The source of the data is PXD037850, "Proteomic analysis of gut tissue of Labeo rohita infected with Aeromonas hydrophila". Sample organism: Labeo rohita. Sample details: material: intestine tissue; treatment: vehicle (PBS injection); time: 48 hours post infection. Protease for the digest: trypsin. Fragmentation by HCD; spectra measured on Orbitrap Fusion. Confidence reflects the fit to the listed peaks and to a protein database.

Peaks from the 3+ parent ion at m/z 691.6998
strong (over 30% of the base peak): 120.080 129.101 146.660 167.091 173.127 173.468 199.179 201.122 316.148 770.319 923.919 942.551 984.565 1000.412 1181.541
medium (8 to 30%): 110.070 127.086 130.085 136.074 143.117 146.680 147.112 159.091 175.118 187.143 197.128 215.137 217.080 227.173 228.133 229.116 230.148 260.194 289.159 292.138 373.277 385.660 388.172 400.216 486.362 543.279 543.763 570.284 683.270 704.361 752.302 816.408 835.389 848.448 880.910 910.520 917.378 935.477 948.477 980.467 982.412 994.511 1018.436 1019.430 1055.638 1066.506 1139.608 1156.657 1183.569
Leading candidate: H[Carbamidomethyl]PNYNSFTINNDILLIK
Estimated confidence: tentative
Next best: [Carbamidomethyl]-HPNYNSFTINNDILLIK (doubtful)
The fragments leave the site open.
Peak assignments under the best match: Imm-F 120.080, a1 167.091, y8 942.551, b6 770.319, b8-H2O 1000.412, y1-H2O 129.101, y1 147.112, b2 292.138, Imm-Y 136.074, b6-H2O 752.302, y2 260.194, b7 917.378, y9 1055.638, y3++ 187.143, b6++ 385.660, b8 1018.436, Imm-H 110.070, b3-H2O 388.172, y1-NH3 130.085, y3 373.277, y4 486.362